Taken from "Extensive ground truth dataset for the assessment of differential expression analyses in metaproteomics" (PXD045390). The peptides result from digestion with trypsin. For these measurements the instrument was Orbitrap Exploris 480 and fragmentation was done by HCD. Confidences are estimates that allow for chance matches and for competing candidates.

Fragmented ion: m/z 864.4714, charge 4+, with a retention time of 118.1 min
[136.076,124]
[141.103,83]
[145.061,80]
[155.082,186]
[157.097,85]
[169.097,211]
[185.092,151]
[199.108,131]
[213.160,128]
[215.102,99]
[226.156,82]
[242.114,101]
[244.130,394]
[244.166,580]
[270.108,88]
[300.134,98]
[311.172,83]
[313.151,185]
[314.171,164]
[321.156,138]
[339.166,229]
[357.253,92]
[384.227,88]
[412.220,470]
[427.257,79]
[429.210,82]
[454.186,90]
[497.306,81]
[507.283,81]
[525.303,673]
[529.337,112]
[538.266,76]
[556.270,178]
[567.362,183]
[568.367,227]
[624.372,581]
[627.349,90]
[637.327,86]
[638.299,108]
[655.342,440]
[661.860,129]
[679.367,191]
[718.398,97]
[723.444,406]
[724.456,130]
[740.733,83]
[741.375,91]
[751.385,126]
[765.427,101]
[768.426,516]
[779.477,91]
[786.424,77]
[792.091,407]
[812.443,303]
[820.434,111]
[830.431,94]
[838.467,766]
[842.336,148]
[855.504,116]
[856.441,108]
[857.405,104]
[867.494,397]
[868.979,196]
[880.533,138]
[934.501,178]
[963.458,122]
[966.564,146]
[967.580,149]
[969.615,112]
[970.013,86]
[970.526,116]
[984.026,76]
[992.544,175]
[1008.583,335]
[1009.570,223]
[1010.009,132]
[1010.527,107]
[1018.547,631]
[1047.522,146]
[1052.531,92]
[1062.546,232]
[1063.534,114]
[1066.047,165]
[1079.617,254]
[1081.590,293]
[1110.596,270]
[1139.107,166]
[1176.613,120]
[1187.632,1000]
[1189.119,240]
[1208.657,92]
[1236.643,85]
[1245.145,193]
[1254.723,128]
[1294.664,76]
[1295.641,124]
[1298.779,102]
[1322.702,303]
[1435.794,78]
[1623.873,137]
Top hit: SGVPGSAVIVVDPGPSPAMLSTINEAGATHLTALPK
Estimated probability: 90%
Close rivals: none close
Modifications: none
Calculated monoisotopic mass: 3453.8178 Da
Explained intensity: 64%
Cleavages seen: 25 of 35
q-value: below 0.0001
Precursor neutral mass: 3453.856 Da
Order taken from the database: S1-G2, P4-A7, P15-S16, S21-T22, G27-A28, H30-L31, T32-A33, P35-K36
Marked peaks:
- y2, 244.166
- y3, 357.253
- y5, 529.337
- y7, 779.477
- y8, 880.533
- y10, 1008.583
- y11, 1079.617
- y12, 1208.657
- y13, 1322.702
- y13++, 661.860
- y14, 1435.794
- y14++, 718.398
- y16, 1623.873
- y16++, 812.443
- y17++, 868.979
- y18++, 934.501
- y19++, 970.013
- y20++, 1018.547
- y20+++, 679.367
- y22++, 1110.596
- y22+++, 740.733
- y23++, 1139.107
- y24++, 1187.632
- y24+++, 792.091
- y25++, 1245.145
- y25+++, 830.431
- y26++, 1294.664
- b2, 145.061
- b3, 244.130
- b7, 556.270
- b8, 655.342
- b9, 768.426
- b10, 867.494
- b11, 966.564
- b12, 1081.590
- y2-H2O, 226.156
- y25-NH3++, 1236.643
- b7-H2O, 538.266
- b8-H2O, 637.327
- a8, 627.349
- int(PA-CO), 141.103
- int(PG), 155.082
- int(GV), 157.097
- int(PA), 169.097
- int(PS), 185.092
- int(VI), 213.160
- int(VD), 215.102
- int(PGS), 242.114
- int(DPG), 270.108
- int(GVPG), 311.172
- int(PGSA), 313.151
- int(VVD), 314.171
- int(PGPS), 339.166
- int(PGSAV), 412.220
- int(IVVD), 427.257
- int(PGSAVI), 525.303